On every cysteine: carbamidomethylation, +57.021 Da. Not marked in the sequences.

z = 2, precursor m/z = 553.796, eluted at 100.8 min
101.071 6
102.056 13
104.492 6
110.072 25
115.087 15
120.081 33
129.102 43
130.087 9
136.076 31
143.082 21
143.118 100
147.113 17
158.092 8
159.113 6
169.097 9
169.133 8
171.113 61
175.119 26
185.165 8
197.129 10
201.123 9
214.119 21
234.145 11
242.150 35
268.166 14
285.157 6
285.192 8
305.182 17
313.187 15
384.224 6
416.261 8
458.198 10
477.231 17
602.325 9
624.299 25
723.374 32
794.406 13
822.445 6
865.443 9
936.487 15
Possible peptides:
1. AVAAAVFGDASK, probability 99%
Chemical formula: C49H79N13O16
Explained intensity: 71%
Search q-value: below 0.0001
From protein: General L-amino acid-binding periplasmic protein AapJ (aapJ_3, A0ABR4RH99)
Residues whose order the peaks leave open: A1-V2, G8-D9
Annotated peaks:
115.09  internal AA-CO
120.08  immonium F
129.10  y1-H2O
130.09  y1-NH3
143.08  internal AA
143.12  a2
147.11  y1
171.11  b2
214.12  internal AAA
234.15  y2
242.15  b3
285.19  a4
305.18  y3
313.19  b4
384.22  b5
477.23  y5
624.30  y6
723.37  y7
794.41  y8
865.44  y9
936.49  y10

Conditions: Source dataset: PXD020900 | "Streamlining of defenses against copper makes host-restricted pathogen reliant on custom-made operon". The sample is from Bordetella bronchiseptica. Sample details: material: cells; medium: Stainer-Scholte medium. Proteins were subjected to digestion with trypsin. MS instrument: Q Exactive.